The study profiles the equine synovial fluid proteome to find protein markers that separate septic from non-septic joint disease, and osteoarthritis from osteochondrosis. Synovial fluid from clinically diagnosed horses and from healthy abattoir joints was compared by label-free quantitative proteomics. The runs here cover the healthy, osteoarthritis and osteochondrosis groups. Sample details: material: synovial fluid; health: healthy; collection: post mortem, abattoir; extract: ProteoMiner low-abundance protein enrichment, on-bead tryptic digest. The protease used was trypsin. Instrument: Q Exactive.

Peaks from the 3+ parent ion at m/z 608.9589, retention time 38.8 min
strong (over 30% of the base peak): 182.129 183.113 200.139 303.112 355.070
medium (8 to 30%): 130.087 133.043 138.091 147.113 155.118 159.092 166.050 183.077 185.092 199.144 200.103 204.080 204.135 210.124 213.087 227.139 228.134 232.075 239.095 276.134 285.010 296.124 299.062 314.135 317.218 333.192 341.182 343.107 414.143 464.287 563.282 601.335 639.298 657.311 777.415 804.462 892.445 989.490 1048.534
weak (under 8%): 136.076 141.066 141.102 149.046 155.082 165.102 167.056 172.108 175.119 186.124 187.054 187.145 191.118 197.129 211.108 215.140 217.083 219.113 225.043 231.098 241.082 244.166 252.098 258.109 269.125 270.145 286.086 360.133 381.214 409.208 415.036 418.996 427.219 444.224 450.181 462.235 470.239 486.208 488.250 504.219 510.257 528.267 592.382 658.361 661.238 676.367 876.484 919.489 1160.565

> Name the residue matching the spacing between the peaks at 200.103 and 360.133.
Here the gap is 160.030, a match for cysteine (C) with carbamidomethylation with its residue mass of 160.031.

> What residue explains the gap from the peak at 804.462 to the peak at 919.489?
The peaks are 115.027 apart, matching aspartate (D) with residue mass 115.027.

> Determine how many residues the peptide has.
Length: 16 residues.

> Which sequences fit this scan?
AQC(cam)AAFQEDPDKFLGK [confident, 99%]

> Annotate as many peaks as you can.
147.113 is y1 | 204.135 is y2 | 317.218 is y3 | 464.287 is y4 | 592.382 is y5 | 804.462 is y7 | 919.489 is y8 | 1048.534 is y9 | 200.103 is b2 | 360.133 is b3 | 130.087 is y1-NH3 | 186.124 is y2-H2O | 183.077 is b2-NH3 | 343.107 is b3-NH3 | 414.143 is b4-NH3 | 172.108 is a2 | 133.043 is imm. C(cam)

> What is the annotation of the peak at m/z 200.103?
m/z 200.103 is identified as b2, representing the first 2 residues (AQ), charge 1+.